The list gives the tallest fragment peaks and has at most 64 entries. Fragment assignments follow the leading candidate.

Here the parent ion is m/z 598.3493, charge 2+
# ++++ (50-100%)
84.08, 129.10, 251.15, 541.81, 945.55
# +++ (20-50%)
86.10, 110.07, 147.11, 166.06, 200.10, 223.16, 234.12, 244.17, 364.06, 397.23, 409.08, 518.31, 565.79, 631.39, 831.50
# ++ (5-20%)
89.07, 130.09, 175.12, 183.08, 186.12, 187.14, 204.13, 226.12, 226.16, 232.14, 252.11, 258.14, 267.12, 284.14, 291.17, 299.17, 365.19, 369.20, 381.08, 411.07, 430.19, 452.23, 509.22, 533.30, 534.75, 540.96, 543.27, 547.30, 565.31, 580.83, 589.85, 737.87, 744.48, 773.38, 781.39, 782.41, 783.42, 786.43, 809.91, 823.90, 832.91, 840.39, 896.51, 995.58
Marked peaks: y1 +R 175.12; y2 +G 232.14; y5 +GTK 518.31; y6 +I 631.39; y7 +L 744.48; y8 +S 831.50; y9 +N 945.55; y10^2 +H 541.81; b2 +LH 251.15; b3 +N 365.19; b4 +S 452.23; b5 +L 565.31; y10-NH3^2 533.30; b5-H2O 547.30; a2 223.16; KG internal 186.12; HN internal 252.11; immonium K-NH3 84.08; immonium L/I 86.10; immonium H 110.07
Assignment: LHNSLIGTKGR (confidence 99%)
Modifications: none
Formula: C51H90N18O15
Theoretical neutral mass: 1194.6833 Da
Mass error: +0.6 ppm
Explained intensity: 45%
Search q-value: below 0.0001
Protein: Vigilin (Hdlbp, Q8VDJ3)

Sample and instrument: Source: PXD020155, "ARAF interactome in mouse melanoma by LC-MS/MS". Derived from Mus musculus. Conditions of this sample: strain: NRAS-mutated mouse melanoma cells; material: cultured melanoma cells; medium: HAM F-12 with 10% fetal bovine serum; extract: anti-ARAF immunoprecipitation, on-bead tryptic digest. The digesting enzyme was trypsin. Spectra were recorded on Q Exactive HF-X using HCD fragmentation.